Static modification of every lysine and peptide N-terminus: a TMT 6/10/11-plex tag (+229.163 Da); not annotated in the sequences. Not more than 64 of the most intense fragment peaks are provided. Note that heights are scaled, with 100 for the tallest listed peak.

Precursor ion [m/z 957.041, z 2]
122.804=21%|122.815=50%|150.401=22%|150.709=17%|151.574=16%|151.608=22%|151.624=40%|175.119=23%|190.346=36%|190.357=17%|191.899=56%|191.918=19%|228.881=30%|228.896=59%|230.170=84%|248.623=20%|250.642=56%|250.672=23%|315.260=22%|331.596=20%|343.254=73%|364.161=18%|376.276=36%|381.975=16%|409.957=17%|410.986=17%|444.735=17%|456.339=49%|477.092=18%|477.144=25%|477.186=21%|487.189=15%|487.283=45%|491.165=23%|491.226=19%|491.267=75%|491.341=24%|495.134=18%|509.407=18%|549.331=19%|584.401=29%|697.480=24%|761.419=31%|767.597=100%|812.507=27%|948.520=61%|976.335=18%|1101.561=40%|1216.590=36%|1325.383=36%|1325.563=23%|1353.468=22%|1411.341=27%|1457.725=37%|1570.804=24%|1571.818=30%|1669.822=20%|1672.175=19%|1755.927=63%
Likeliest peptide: LIQIDSANGNELAVAR (0.90)
Modifications: only the fixed ones | Calculated mass: 1912.0581 Da | Intensity explained: 30% | Neutral mass: 1912.067 Da
Identified fragments: 175.12: y1 | 1101.56: y11 | 1216.59: y12 | 1457.73: y14 | 1570.80: y15 | 343.25: b1 | 456.34: b2 | 584.40: b3 | 697.48: b4 | 812.51: b5 | 315.26: a1 | 948.52: precursor-NH3^2 | 230.17: whole tag | 1571.82: y15 M+1

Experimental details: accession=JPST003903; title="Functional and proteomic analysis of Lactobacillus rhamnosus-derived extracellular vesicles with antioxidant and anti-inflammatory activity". Biological source: Lacticaseibacillus rhamnosus. Conditions of this sample: strain: BS-Pro-8 (KCTC 15876BP); material: bacterial vesicles (extracellular vesicles and cell-derived vesicles, pooled); method: TMT 6-plex, nano-LC C18, Orbitrap Exploris 480; tmt channels: extracellular vesicles and cell-derived vesicles. Proteolysis: trypsin. Fragmentation used: HCD.